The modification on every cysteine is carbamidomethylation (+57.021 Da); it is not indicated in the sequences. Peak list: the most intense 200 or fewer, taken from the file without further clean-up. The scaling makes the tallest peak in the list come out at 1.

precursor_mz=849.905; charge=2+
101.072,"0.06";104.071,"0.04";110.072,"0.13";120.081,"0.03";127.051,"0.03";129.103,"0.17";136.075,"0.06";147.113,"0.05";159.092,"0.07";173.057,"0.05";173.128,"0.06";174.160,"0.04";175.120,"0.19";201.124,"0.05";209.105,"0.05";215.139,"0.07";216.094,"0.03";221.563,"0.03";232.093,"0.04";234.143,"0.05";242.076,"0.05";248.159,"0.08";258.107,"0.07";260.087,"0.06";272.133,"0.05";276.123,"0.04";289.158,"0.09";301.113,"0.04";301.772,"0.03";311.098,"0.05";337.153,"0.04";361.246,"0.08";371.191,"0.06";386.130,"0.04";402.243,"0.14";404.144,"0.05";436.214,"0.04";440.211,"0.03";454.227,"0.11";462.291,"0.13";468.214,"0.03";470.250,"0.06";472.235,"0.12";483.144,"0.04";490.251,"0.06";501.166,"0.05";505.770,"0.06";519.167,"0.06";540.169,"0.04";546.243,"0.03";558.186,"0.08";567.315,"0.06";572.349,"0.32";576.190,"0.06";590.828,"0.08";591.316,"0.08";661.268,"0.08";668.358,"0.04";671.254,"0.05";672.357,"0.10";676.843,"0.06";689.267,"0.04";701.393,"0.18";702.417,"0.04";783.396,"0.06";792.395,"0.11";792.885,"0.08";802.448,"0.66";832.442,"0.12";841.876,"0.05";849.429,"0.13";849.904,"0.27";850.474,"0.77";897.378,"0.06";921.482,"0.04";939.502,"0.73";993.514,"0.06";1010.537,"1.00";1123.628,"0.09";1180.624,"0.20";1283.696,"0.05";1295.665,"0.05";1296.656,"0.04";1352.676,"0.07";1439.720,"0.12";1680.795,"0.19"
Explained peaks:
- 175.120: y1
- 289.158: y2
- 402.243: y3
- 572.349: y5
- 701.393: y6
- 802.448: y7
- 939.502: y8
- 470.250: y8^2+
- 1010.537: y9
- 505.770: y9^2+
- 1123.628: y10
- 1180.624: y11
- 590.828: y11^2+
- 1295.665: y12
- 1352.676: y13
- 676.843: y13^2+
- 1439.720: y14
- 792.395: y16^2+
- 173.057: b2
- 260.087: b3
- 404.144: b5
- 519.167: b6
- 576.190: b7
- 689.267: b8
- 897.378: b10
- 272.133: y2-17
- 921.482: y8-18
- 993.514: y9-17
- 783.396: y16-18^2+
- 242.076: b3-18
- 386.130: b5-18
- 501.166: b6-18
- 558.186: b7-18
- 671.254: b8-18
- 232.093: a3
- 849.904: precursor^2+
- 209.105: AH internal
- 110.072: imm. H
Peptide call: N(deam)GSSGDGIAHTEGILNR
How sure: near certain, 99%
Also possible: none close
Modified residues: deamidation on N1
Chemical formula: C68H111N23O28
Theoretical neutral mass: 1697.7969 Da
Explained intensity: 59%
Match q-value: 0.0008
Protein's organism: Rattus norvegicus
Measured neutral mass: 1697.795 Da

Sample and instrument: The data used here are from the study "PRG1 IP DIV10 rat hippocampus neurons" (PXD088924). Sampled organism(s): Rattus norvegicus. The sample: material: primary hippocampal neurons, immunoprecipitate; time: 10 days in vitro. The proteins underwent trypsin digestion. MS/MS acquired on Q Exactive HF-X. Where isotope peaks gave a fragment's charge, it was converted to its singly charged m/z.